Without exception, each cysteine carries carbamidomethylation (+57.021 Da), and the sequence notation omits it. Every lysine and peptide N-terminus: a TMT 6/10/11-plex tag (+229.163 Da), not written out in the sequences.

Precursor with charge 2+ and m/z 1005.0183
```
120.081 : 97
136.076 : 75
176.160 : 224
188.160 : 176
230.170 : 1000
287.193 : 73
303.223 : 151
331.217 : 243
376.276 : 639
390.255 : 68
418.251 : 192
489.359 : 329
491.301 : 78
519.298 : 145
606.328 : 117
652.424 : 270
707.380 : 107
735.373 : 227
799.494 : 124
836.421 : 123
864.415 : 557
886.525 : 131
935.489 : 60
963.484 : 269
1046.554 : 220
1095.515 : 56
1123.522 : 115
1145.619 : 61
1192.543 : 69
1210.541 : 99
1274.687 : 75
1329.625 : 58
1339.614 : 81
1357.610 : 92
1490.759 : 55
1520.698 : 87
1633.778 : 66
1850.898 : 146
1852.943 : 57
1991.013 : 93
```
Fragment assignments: 376.276 [y1] | 489.359 [y2] | 652.424 [y3] | 799.494 [y4] | 886.525 [y5] | 1046.554 [y6] | 1145.619 [y7] | 331.217 [b1] | 418.251 [b2] | 519.298 [b3] | 606.328 [b4] | 735.373 [b5] | 864.415 [b6] | 963.484 [b7] | 1123.522 [b8] | 1210.541 [b9] | 1357.610 [b10] | 1633.778 [b12] | 1192.543 [b9-H2O] | 1339.614 [b10-H2O] | 303.223 [a1] | 390.255 [a2] | 491.301 [a3] | 707.380 [a5] | 836.421 [a6] | 935.489 [a7] | 1095.515 [a8] | 1329.625 [a10] | 120.081 [immonium F] | 136.076 [immonium Y] | 230.170 [cleaved tag]
Peptide matches:
1) TSTSEEVCSFYLK - 0.99
Modified residues: only the fixed ones | Calculated monoisotopic mass: 2008.0229 Da | Mass error: -0.4 ppm | Protein match: Complement C5 (C5, P01031) | Residues: 1368-1380 | Measured neutral mass: 2008.022 Da

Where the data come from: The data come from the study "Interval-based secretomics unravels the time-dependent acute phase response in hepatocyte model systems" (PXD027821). The sample under study is from Homo sapiens. The study measures time-resolved protein secretion of the hepatocyte cell lines HepG2 and HepaRG after acute-phase stimulation with IL1b or IL6, using short serum-free collection windows over several days. It also tests ADAM and matrix metalloprotease inhibitors, such as TAPI-0, for their effect on cell surface shedding. Samples were multiplexed with TMT labels. Sample details: material: secretome (cell culture supernatant). Cleaved with trypsin. For these measurements the instrument was Q Exactive.